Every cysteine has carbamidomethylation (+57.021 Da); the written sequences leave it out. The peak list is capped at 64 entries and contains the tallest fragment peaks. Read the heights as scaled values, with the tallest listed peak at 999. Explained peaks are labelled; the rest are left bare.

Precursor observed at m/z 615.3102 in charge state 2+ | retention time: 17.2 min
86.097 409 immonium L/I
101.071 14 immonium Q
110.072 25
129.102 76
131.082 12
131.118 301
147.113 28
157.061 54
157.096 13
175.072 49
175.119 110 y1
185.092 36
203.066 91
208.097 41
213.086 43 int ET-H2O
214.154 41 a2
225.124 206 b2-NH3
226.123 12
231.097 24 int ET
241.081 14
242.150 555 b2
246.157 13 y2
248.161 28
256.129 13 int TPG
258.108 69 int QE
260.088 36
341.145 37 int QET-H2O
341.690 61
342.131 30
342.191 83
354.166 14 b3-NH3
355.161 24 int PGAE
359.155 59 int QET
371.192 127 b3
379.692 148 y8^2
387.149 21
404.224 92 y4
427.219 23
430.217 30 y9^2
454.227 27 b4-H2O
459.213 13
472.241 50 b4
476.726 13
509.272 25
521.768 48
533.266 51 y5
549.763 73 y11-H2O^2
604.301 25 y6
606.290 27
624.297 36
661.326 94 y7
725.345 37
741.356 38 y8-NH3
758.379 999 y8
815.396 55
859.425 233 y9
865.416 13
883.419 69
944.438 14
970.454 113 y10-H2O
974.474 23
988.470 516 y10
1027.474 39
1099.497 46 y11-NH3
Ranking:
1. LQETPGAESAAR - 0.99
Mods: none
Theoretical neutral mass: 1228.6048 Da
Error: +0.9 ppm
Intensity explained: 75%
Bond coverage: 9 of 11
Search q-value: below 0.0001
Protein: ABC transporter (FRAAL4153, Q0RI76)
Protein positions: 617-628
Species: Frankia alni
Neutral mass: 1228.606 Da
Residues whose order the peaks leave open: L1-Q2, S9-A10
Looks chimeric with: SDGSGTTDNFTK/2 at m/z 615.27, with 147.113 -> y1; 203.066 -> b2; 248.161 -> y2; 260.088 -> b3; 509.272 -> y4; 624.297 -> y5; 725.345 -> y6; 883.419 -> y8; 1027.474 -> y10

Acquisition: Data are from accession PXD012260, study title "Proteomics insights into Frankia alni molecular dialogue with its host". This one is from Frankia alni ACN14a. Sample conditions: strain: ACN14a. Enzymatic digestion was performed using trypsin. What were the spectra measured on? Q Exactive.